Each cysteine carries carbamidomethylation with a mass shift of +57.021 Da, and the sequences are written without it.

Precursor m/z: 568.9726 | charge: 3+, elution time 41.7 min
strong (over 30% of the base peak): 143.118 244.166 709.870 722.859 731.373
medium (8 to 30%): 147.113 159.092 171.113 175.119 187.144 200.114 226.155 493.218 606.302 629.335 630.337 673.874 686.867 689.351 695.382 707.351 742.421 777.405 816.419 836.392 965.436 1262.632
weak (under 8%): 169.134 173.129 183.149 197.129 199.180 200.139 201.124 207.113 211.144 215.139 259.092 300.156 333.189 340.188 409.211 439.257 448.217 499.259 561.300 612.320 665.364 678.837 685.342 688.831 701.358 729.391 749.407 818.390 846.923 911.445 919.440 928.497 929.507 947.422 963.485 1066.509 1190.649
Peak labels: 147.113 y1, 159.092 imm W, 169.134 PV-CO internal, 197.129 PV internal, 200.114 b1, 226.155 y2-H2O, 244.166 y2, 499.259 LNRD internal, 612.320 b5-H2O, 629.335 y5, 630.337 b5, 722.859 b11-NH3^2+, 731.373 b11^2+, 742.421 y6, 749.407 a6, 777.405 b6, 928.497 y7, 929.507 y7 isotope, 963.485 b7
Suggested sequence: (carb)-RPVFSFWLNRDPK 85%
Elemental formula: C80H117N23O19
Calculated mass: 1703.8896 Da
Precursor error: +3.7 ppm
Share of listed intensity explained: 48%
Cleavages seen: 7 of 12
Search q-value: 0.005
Precursor neutral mass: 1703.896 Da

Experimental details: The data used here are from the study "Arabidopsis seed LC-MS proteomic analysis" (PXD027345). The sample comes from Arabidopsis thaliana. Conditions of this sample: strain: Columbia-0; material: germinating seeds; genotype: wild type; extract: total protein, chloroform/methanol precipitation, tryptic digest. Peptides were generated by digestion with trypsin. Mass spectrometer Q Exactive HF, fragmentation HCD.